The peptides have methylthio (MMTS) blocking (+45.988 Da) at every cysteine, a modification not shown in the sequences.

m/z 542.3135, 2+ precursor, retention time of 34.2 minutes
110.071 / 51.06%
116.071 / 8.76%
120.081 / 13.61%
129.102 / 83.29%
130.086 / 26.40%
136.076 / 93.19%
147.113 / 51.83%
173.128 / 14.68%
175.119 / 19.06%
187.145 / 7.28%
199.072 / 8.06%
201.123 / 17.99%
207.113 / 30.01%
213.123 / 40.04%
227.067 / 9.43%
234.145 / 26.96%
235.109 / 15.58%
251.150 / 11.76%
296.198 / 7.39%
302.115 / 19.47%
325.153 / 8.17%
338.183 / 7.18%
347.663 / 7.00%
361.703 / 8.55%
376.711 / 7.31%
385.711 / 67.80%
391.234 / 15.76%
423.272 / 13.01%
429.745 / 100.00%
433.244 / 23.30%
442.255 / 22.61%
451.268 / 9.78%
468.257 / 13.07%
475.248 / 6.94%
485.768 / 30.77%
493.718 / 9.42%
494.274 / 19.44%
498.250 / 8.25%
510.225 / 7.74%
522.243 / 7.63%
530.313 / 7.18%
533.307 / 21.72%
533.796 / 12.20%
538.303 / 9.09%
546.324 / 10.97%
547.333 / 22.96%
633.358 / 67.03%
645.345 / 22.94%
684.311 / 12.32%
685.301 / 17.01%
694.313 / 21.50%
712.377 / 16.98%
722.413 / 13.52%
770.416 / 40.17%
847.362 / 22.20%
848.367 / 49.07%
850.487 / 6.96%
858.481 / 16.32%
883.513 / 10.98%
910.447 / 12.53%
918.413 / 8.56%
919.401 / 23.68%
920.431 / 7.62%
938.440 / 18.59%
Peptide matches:
1. LSLHSIAQSK | 99%
Mods: none
Theoretical neutral mass: 1082.6084 Da
Error: +3.7 ppm
Backbone bonds with an ion: 9 of 9
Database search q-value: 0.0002
Source protein: Vav guanine nucleotide exchange factor 2 (Vav2, A0ABK0LN59)
Organism: Rattus norvegicus
Measured neutral mass: 1082.612 Da
Explained peaks:
y1 +K 147.11
y2 +S 234.15
y4 +AQ 433.24
y5 +I 546.32
y6 +S 633.36
y7 +H 770.42
y7 2+ 385.71
y8 +L 883.51
y8 2+ 442.26
y9 2+ +S 485.77
b2 +LS 201.12
b4 +LH 451.27
b5 +S 538.30
b7 +IA 722.41
b8 +Q 850.49
y1-H2O 129.10
y1-NH3 130.09
y7-H2O 2+ 376.71
b3-H2O 296.20
a2 173.13
a4 423.27
precursor-H2O 2+ 533.31
precursor-NH3 2+ 533.80
internal SLH 338.18
H immonium 110.07

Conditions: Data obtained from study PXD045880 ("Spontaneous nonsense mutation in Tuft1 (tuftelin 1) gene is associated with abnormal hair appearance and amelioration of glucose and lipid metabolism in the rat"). Source species: Rattus norvegicus. The sample: strain: BXH6 recombinant inbred; material: liver; genotype: Tuft1 nonsense mutant. Digestion enzyme: trypsin. Acquired on Orbitrap Exploris 480 with HCD.